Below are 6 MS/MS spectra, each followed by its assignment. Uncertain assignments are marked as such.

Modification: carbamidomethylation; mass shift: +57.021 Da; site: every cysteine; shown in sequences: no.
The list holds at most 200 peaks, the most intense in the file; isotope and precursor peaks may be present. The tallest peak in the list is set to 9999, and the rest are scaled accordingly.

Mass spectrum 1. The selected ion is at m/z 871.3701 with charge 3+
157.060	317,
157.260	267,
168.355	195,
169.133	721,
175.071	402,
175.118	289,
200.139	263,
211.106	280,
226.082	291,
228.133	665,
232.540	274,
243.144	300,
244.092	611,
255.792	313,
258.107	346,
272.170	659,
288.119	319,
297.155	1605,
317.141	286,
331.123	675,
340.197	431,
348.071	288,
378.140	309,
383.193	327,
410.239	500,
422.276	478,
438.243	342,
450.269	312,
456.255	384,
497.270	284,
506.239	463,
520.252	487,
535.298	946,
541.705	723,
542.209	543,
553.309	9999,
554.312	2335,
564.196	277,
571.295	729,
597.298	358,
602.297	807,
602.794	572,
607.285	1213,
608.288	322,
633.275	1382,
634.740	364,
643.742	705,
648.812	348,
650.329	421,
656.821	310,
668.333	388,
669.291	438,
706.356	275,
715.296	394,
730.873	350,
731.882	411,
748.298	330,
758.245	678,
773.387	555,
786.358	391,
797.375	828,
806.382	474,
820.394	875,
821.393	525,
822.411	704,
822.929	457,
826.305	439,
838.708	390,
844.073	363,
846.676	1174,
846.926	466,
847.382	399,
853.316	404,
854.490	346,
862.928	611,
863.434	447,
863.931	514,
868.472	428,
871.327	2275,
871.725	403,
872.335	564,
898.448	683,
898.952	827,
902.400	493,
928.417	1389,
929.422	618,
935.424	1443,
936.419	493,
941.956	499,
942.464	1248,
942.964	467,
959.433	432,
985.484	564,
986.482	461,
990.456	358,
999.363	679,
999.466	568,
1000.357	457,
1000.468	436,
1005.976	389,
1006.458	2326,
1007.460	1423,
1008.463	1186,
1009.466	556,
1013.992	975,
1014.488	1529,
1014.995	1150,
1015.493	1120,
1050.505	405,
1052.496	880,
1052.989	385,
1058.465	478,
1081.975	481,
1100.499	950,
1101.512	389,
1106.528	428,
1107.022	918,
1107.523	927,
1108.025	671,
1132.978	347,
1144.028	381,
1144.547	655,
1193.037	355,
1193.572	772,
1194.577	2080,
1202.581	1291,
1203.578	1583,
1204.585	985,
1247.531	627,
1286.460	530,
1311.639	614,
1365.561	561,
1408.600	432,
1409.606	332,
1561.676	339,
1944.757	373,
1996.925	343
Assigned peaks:
175.118	y1 +R
272.170	y2 +P
456.255	y4 +PS
553.309	y5 +P
668.333	y6 +D
797.375	y7 +E
928.417	y8 +M
999.466	y9 +A
1100.499	y10 +T
1247.531	y11 +M(ox)
1081.975	y19++
175.071	b2 +SS
1365.561	b13
1944.757	b18
438.243	y4-H2O
535.298	y5-H2O
650.329	y6-H2O
157.060	b2-H2O
244.092	b3-H2O
331.123	b4-H2O
748.298	b14-NH3++
838.708	parent-H3PO4+++
378.140	internal S(ph)PL
554.312	y5 isotope
929.422	y8 isotope
1000.468	y9 isotope
1101.512	y10 isotope
Leading candidate: SSSSTSLNSHS(ph)PLM(ox)TAMEDPPSPR
Confidence in the match: 50%
Other possibilities: SSSSTS(ph)LNSHSPLM(ox)TAMEDPPSPR 20%; SSS(ph)STSLNSHSPLM(ox)TAMEDPPSPR 10%; SSSSTSLNS(ph)HSPLM(ox)TAMEDPPSPR 5%
Same sequence; the site is what is uncertain.

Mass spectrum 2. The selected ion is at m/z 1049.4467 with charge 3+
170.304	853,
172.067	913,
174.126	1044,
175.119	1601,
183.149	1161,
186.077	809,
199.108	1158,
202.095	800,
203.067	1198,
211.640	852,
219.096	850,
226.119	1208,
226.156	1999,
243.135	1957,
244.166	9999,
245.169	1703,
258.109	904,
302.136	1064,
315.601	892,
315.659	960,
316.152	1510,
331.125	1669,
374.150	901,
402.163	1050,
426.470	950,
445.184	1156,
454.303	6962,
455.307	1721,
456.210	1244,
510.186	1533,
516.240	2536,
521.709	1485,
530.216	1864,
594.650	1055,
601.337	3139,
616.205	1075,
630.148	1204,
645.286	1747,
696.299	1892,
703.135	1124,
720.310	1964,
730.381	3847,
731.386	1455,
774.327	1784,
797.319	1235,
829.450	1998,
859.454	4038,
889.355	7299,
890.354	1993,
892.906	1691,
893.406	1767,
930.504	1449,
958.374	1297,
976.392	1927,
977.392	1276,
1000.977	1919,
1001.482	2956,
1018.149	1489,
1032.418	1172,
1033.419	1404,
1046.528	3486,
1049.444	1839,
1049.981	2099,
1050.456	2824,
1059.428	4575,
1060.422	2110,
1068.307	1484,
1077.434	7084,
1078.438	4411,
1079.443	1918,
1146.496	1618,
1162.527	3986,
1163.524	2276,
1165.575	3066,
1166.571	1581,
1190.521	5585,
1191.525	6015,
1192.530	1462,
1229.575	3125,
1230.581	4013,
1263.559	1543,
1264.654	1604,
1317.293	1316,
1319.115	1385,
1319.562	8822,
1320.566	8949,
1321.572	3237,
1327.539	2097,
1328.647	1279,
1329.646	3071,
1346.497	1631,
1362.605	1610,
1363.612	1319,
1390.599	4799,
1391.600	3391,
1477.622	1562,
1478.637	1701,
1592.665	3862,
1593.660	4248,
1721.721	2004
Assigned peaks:
244.166	y2 +PK
454.303	y4 +PL
601.337	y5 +M(ox)
730.381	y6 +E
829.450	y7 +V
930.504	y8 +T
1327.539	y11 +S(ph)DD
516.240	b4
645.286	b5 +E
774.327	b6 +E
889.355	b7 +D
445.184	b7++
976.392	b8 +S
1077.434	b9 +T
1190.521	b10 +I
1319.562	b11 +E
1390.599	b12 +A
1477.622	b13 +S
1592.665	b14 +D
226.156	y2-H2O
1229.575	y11-H3PO4
1263.559	y11-CH4SO
1328.647	y12-H3PO4
958.374	b8-H2O
1059.428	b9-H2O
530.216	b9-H2O++
1162.527	a10
1362.605	a12
1049.444	parent+++
203.067	internal DS
243.135	internal IE
316.152	internal DTV
331.125	internal SDQ
402.163	internal ASDQ
245.169	y2 isotope
455.307	y4 isotope
731.386	y6 isotope
890.354	b7 isotope
977.392	b8 isotope
1060.422	b9-H2O isotope
1078.438	b9 isotope
1079.443	b9 2nd isotope
1163.524	a10 isotope
1191.525	b10 isotope
1192.530	b10 2nd isotope
1230.581	y11-H3PO4 isotope
1320.566	b11 isotope
1321.572	b11 2nd isotope
1363.612	a12 isotope
1391.600	b12 isotope
1478.637	b13 isotope
1593.660	b14 isotope
Leading candidate: TREEEEDSTIEASDQVS(ph)DDTVEM(ox)PLPK
Confidence in the match: 95%

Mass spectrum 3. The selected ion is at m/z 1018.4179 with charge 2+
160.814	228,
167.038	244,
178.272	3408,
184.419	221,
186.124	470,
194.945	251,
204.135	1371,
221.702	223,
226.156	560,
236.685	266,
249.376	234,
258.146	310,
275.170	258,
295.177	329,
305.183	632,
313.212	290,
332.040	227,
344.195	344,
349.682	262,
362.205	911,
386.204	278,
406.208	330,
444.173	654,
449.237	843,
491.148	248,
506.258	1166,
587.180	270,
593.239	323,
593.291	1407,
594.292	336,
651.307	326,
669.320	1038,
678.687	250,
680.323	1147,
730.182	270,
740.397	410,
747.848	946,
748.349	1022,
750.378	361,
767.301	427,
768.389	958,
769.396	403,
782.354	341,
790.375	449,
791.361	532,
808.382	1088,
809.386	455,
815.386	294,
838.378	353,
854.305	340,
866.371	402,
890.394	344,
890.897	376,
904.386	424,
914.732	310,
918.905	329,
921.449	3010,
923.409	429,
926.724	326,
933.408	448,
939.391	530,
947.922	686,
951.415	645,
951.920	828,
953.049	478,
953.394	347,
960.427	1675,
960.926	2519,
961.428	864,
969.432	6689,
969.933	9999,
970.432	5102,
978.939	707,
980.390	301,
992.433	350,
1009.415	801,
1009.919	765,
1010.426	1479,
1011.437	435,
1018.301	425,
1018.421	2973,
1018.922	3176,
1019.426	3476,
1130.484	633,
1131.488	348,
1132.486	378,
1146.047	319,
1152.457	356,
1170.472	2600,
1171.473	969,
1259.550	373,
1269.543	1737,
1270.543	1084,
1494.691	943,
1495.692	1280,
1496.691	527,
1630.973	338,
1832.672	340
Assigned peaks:
204.135	y2 +GK
305.183	y3 +T
362.205	y4 +G
449.237	y5 +S
506.258	y6 +G
593.291	y7 +S
680.323	y8 +S
808.382	y9 +Q
923.409	y10 +D
1170.472	y12 +CS
1269.543	y13 +V
1494.691	y15 +PK
747.848	y15++
939.391	y18++ +SES(ph)
767.301	b7
866.371	b8 +V
186.124	y2-H2O
344.195	y4-H2O
790.375	y9-H2O
791.361	y9-NH3
992.433	y11-H2O
1152.457	y12-H2O
782.354	y16-H3PO4++
890.394	y18-H3PO4++
918.905	y19-H3PO4++
444.173	b5-H3PO4
669.320	b7-H3PO4
768.389	b8-H3PO4
1130.484	b11-H3PO4
838.378	a8
969.432	parent-H3PO4++
1009.415	parent-H2O++
1018.421	parent++
226.156	internal PK
594.292	y7 isotope
748.349	y15++ isotope
769.396	b8-H3PO4 isotope
809.386	y9 isotope
890.897	y18-H3PO4++ isotope
969.933	parent-H3PO4++ isotope
970.432	parent-H3PO4++ 2nd isotope
1009.919	parent-H2O++ isotope
1010.426	parent-H2O++ 2nd isotope
1018.922	parent++ isotope
1019.426	parent++ 2nd isotope
1131.488	b11-H3PO4 isotope
1132.486	b11-H3PO4 2nd isotope
1171.473	y12 isotope
1270.543	y13 isotope
1495.692	y15 isotope
1496.691	y15 2nd isotope
Leading candidate: TGSES(ph)PKVCSDQSSGSGTGK
Confidence in the match: 98%

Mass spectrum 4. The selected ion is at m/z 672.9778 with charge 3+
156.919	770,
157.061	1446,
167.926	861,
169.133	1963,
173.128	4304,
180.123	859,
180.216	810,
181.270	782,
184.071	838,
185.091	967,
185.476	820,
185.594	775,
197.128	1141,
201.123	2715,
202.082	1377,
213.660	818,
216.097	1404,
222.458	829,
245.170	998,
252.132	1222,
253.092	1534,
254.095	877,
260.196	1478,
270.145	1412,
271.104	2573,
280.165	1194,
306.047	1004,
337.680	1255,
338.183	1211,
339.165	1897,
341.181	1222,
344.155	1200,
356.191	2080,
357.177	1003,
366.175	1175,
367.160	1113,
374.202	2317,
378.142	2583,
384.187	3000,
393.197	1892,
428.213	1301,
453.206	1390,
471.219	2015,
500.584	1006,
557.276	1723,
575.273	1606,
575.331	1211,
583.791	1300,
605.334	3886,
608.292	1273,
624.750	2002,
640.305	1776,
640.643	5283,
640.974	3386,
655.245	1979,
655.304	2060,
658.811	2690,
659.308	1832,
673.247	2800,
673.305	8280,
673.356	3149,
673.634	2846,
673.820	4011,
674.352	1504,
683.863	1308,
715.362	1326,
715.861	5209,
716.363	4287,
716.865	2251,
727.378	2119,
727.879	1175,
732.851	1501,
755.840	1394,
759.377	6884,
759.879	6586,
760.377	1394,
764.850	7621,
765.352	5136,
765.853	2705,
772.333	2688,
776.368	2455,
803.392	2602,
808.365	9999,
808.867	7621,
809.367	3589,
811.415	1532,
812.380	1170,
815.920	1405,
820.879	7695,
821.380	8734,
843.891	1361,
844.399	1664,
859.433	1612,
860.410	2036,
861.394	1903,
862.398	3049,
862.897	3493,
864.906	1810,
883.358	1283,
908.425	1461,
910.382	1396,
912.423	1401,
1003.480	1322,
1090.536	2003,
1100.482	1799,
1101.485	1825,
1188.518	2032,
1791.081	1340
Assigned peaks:
260.196	y2 +LK
605.334	y5 +PTM(ox)
772.333	y6 +S(ph)
1101.485	y9 +SLE
1188.518	y10 +S
658.811	y11++ +K
764.850	y13++ +PD
808.365	y14++ +S
864.906	y15++ +L
908.425	y16++ +S
202.082	b3 +GGS
337.680	y6-H3PO4++
803.392	y7-H3PO4
883.358	y7-H2O
1090.536	y10-H3PO4
715.861	y13-H3PO4++
732.851	y13-CH4SO++
755.840	y13-H2O++
759.377	y14-H3PO4++
776.368	y14-CH4SO++
815.920	y15-H3PO4++
859.433	y16-H3PO4++
184.071	b3-H2O
271.104	b4-H2O
384.187	b5-H2O
471.219	b6-H2O
812.380	b9-NH3
173.128	internal SL-CO
185.091	internal SP
201.123	internal SL
341.181	internal PDK
428.213	internal SPDK
659.308	y11++ isotope
716.363	y13-H3PO4++ isotope
716.865	y13-H3PO4++ 2nd isotope
759.879	y14-H3PO4++ isotope
760.377	y14-H3PO4++ 2nd isotope
765.352	y13++ isotope
765.853	y13++ 2nd isotope
808.867	y14++ isotope
809.367	y14++ 2nd isotope
Leading candidate: GGSSLSPDKSSLES(ph)PTM(ox)LK
Confidence in the match: 98%

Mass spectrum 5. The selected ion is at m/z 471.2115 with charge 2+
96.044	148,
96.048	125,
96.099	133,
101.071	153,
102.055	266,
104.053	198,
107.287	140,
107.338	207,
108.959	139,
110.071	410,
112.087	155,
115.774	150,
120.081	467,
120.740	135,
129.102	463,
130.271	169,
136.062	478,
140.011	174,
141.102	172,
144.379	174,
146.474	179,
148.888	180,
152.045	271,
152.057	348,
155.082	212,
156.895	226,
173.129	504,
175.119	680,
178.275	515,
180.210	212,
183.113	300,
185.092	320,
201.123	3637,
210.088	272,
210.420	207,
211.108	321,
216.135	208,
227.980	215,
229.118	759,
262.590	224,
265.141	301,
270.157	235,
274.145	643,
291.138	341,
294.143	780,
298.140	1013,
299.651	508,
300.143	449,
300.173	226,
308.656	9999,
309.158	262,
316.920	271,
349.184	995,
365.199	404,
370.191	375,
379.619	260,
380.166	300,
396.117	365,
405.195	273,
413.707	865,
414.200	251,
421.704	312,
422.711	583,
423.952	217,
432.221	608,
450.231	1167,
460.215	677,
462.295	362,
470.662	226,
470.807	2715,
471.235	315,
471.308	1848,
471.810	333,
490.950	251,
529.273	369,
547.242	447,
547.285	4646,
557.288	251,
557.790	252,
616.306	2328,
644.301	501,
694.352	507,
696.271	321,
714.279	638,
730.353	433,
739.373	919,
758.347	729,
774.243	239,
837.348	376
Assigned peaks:
294.143	y2 +M(ox)K
365.199	y3 +A
714.279	y6 +APT(ph)
129.102	y1-H2O
616.306	y6-H3PO4
696.271	y6-H2O
308.656	y6-H3PO4++
730.353	y7-H3PO4
211.108	b2-NH3
104.053	immonium M
309.158	y6-H3PO4++ isotope
Leading candidate: LNAPT(ph)AM(ox)K
Confidence in the match: 98%

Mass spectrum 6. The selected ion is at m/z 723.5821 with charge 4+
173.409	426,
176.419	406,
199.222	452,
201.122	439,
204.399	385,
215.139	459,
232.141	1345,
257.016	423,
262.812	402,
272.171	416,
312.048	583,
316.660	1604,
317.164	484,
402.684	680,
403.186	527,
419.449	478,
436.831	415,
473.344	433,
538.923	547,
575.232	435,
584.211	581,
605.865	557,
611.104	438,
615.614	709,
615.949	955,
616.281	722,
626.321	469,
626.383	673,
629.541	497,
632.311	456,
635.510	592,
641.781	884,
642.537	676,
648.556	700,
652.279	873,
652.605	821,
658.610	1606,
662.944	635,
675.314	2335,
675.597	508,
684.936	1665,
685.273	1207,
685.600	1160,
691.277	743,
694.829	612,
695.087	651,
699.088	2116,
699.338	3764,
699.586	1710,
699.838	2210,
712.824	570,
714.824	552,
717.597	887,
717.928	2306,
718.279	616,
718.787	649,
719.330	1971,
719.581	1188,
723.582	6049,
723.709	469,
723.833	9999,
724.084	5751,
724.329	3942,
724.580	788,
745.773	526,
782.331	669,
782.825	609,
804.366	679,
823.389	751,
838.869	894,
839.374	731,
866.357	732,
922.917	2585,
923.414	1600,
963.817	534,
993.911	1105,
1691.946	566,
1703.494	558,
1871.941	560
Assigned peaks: no assignments
Leading candidate: unidentified

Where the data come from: The study's record names Saccharomyces cerevisiae and Homo sapiens. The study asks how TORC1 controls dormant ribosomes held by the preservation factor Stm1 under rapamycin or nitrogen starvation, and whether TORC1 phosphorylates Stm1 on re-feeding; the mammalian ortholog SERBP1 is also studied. Analysis was carried out on Orbitrap Fusion Lumos.